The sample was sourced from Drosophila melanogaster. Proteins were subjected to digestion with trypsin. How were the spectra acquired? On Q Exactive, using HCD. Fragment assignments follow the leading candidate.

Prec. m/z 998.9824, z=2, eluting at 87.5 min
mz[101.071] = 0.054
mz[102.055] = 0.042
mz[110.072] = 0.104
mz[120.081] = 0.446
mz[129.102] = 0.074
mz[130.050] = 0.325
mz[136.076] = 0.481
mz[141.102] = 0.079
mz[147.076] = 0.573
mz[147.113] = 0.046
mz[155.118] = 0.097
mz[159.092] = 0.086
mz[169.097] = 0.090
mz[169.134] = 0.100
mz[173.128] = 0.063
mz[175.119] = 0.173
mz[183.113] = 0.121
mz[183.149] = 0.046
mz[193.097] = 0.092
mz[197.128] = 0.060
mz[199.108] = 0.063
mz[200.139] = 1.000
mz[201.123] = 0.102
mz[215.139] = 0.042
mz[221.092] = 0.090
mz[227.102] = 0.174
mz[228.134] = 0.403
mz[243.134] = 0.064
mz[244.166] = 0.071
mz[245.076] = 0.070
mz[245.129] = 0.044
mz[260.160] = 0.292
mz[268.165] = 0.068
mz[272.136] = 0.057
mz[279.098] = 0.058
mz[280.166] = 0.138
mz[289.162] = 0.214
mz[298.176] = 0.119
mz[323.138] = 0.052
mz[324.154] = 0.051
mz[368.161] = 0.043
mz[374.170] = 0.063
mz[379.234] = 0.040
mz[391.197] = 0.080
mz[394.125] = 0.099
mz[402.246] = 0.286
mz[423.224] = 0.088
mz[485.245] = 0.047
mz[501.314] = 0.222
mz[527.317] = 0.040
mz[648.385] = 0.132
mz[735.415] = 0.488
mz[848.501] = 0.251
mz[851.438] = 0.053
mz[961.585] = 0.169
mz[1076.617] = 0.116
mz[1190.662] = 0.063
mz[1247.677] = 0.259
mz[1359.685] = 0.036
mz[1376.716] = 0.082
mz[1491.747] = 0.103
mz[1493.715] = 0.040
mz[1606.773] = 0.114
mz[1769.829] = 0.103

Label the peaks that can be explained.
175.12 = y1; 289.16 = y2; 402.25 = y3; 501.31 = y4; 648.39 = y5; 735.42 = y6; 848.50 = y7; 961.59 = y8; 1076.62 = y9; 1190.66 = y10; 1247.68 = y11; 1376.72 = y12; 1491.75 = y13; 1606.77 = y14; 1769.83 = y15; 228.13 = b2; 391.20 = b3; 272.14 = y2-NH3; 1359.69 = y12-NH3; 374.17 = b3-NH3; 200.14 = a2; 173.13 = internal LS-CO; 183.11 = internal LS-H2O; 201.12 = internal LS; 245.08 = internal DE; 279.10 = internal YD; 394.13 = internal YDD; 102.06 = Imm-E; 120.08 = Imm-F; 136.08 = Imm-Y

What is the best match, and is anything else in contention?
NIYDDEGNDLLSFVINR
Confidence: near certain
Not ruled out: -

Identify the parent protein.
RNA helicase (fs(1)Yb, A0A075BHV8), residues 1004 to 1020; it is shared, with other genes numbering 1.

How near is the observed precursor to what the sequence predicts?
With a calculated m/z of 998.9842, the error comes to -1.8 ppm.